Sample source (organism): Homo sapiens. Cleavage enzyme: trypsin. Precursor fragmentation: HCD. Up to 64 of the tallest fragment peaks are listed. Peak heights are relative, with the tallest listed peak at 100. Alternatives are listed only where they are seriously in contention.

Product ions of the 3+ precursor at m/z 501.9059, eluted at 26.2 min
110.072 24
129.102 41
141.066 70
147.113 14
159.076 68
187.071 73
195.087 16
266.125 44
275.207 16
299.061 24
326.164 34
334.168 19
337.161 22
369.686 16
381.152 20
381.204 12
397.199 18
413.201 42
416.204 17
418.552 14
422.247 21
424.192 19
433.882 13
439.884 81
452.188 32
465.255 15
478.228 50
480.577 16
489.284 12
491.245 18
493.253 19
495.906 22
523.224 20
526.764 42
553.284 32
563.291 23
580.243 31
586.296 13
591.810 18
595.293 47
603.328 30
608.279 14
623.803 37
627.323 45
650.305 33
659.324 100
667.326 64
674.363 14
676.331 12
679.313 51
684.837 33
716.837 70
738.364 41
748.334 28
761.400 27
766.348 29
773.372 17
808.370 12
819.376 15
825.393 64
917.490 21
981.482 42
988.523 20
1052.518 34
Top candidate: ADAGHAGVSANMM(+15.99)KK 90%; ADAGHAGVSANM(+15.99)MKK 10%
Positional isomers that this scan does not fully resolve.
PTMs: oxidation on M13; Share of listed intensity explained: 87%; Bond coverage: 14 of 14; Protein: Spindlin-1 (SPIN1, Q9Y657); Residues whose order the peaks leave open: none
Peak assignments (top candidate):
- 659.32: y13++
- 439.88: y13+++
- 187.07: b2
- 716.84: y14++
- 159.08: a2
- 667.33: y5
- 825.39: y7
- 679.31: b8
- 478.23: y14+++
- 595.29: y11++
- 627.32: y13-CH4SO++
- 266.13: internal-AGH
- 526.76: y10++
- 413.20: y7++
- 981.48: y9
- 129.10: y1-H2O
- 738.36: y6
- 623.80: y12++
- 1052.52: y10
- 650.31: y5-NH3
- 684.84: y14-CH4SO++
- 553.28: y4
- 452.19: b5
- 580.24: b7
- 603.33: y5-CH4SO
- 766.35: b9
- 748.33: b9-H2O
- 761.40: y7-CH4SO
- 110.07: immonium H
- 563.29: y11-CH4SO++
- 337.16: internal-AGHA
- 495.91: parent-H2O+++
- 917.49: y9-CH4SO
- 422.25: y3
- 988.52: y10-CH4SO
- 381.15: internal-DAGH
- 523.22: b6
- 424.19: a5
- 334.17: y5++
- 591.81: y12-CH4SO++
- 491.25: y9++
- 416.20: y12+++
- 275.21: y2
- 195.09: internal-GH
- 369.69: y6++
- 819.38: b10-H2O
- 147.11: y1
- 674.36: y6-CH4SO
- 586.30: y11-H2O++
- 808.37: y7-NH3
- 489.28: y4-CH4SO
- 381.20: y7-CH4SO++